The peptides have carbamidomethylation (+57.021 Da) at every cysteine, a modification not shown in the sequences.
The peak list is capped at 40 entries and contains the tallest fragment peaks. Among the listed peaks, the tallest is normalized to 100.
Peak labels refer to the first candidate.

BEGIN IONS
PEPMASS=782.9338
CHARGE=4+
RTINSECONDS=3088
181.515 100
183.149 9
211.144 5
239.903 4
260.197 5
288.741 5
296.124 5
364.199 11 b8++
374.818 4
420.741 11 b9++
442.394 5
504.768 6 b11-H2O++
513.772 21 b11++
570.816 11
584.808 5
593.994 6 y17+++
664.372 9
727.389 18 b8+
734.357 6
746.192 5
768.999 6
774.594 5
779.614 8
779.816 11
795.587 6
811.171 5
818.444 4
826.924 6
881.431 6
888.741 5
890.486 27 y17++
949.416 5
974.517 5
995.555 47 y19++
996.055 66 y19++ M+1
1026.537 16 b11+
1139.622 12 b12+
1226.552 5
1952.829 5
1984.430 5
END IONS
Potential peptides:
1) HAPPPGLGLEGIPLPSEPLVHDGATAVIFVK (0.60)

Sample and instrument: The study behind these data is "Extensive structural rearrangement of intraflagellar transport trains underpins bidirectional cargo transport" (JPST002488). The sample analysed here came from Chlamydomonas reinhardtii. Deciliated cilia cross-linked in situ with 1 mM DSSO, acetone precipitated, reduced, alkylated, digested with trypsin/LysC, C18 desalted, fractionated by Superdex 30 size exclusion chromatography; Orbitrap Eclipse LC-MS with FAIMS at several compensation voltages. Sample details: strain: CC-4422 (dhc1b-3, mt+); genotype: dhc1b-3 temperature-sensitive dynein-2 heavy chain mutant; material: cilia; treatment: 34 °C for 10 hours, in situ DSSO cross-linking; medium: Tris-acetate-phosphate (TAP); extract: DSSO cross-linked peptides, size exclusion chromatography fraction; fraction: SEC B2. Digestion enzyme: trypsin. Instrument = Orbitrap Eclipse.